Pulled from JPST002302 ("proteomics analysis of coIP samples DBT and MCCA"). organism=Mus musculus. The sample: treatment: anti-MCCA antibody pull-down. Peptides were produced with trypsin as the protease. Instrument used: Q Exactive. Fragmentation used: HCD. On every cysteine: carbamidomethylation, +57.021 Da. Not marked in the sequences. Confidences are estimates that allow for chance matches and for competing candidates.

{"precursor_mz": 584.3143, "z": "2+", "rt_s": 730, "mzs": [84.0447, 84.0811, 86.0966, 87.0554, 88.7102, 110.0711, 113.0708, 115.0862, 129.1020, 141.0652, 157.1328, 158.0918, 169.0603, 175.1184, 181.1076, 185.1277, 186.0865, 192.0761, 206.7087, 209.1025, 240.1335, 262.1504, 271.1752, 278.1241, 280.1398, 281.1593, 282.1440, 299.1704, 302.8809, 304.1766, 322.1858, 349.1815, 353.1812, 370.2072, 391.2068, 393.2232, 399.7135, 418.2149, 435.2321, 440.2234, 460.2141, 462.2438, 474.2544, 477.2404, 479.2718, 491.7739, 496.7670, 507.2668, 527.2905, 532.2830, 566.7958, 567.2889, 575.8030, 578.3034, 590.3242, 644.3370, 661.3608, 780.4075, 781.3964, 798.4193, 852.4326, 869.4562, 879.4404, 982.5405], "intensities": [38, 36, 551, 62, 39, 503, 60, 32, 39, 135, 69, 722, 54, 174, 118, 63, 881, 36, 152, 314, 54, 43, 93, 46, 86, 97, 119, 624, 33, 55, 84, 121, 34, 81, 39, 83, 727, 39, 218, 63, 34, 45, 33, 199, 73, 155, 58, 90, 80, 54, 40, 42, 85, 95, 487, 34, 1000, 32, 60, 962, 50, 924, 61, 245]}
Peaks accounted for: 175.1184 is y1 +R | 262.1504 is y2 +S | 349.1815 is y3 +S | 477.2404 is y4 +Q | 590.3242 is y5 +L | 661.3608 is y6 +A | 798.4193 is y7 +H | 399.7135 is y7++ | 869.4562 is y8 +A | 435.2321 is y8++ | 982.5405 is y9 +L | 491.7739 is y9++ | 527.2905 is y10++ +A | 186.0865 is b2 +NA | 299.1704 is b3 +L | 370.2072 is b4 +A | 507.2668 is b5 +H | 578.3034 is b6 +A | 460.2141 is y4-NH3 | 644.3370 is y6-NH3 | 780.4075 is y7-H2O | 781.3964 is y7-NH3 | 852.4326 is y8-NH3 | 169.0603 is b2-NH3 | 281.1593 is b3-H2O | 282.1440 is b3-NH3 | 353.1812 is b4-NH3 | 87.0554 is a1 | 158.0918 is a2 | 271.1752 is a3 | 479.2718 is a5 | 575.8030 is parent-NH3++ | 157.1328 is int. AL-CO | 181.1076 is int. AH-CO | 185.1277 is int. AL | 209.1025 is int. AH | 280.1398 is int. AHA | 322.1858 is int. LAH | 393.2232 is int. ALAH | 84.0447 is imm(Q-NH3) | 86.0966 is imm(L/I) | 110.0711 is imm(H)
Best match: NALAHALQSSR, almost certain
Modifications: none
Elemental formula: C48H82N18O16
Calculated mass: 1166.6156 Da
Precursor error: -1.3 ppm
Explained intensity: 90%
Cleavages seen: 10 of 10
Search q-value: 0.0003
Precursor neutral mass: 1166.614 Da
Order taken from the database: none